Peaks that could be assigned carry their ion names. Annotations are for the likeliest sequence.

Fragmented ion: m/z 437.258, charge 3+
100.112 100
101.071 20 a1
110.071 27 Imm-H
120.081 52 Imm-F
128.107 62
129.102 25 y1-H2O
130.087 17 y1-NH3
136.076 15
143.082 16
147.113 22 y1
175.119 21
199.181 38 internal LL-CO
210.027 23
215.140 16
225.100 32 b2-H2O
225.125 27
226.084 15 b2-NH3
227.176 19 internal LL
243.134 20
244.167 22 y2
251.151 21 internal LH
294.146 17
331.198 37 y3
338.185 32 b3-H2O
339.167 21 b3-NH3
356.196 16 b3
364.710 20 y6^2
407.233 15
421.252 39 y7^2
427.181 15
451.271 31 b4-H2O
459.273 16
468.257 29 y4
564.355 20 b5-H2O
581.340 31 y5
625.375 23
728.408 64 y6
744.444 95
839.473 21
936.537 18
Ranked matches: {"QNLLIFLHSPK": "99%"}
Modifications: none
Elemental formula: C62H100N16O15
Calculated mass: 1308.7554 Da
From protein: KICSTOR complex protein SZT2 (SZT2, Q5T011)
Neutral mass: 1308.752 Da
Residues the ladder does not order: Q1-L3

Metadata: The biological material was derived from Homo sapiens. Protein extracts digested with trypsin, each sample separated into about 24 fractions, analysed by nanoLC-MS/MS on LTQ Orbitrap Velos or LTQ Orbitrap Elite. Proteins were digested with trypsin. MS2 fragmentation method: HCD.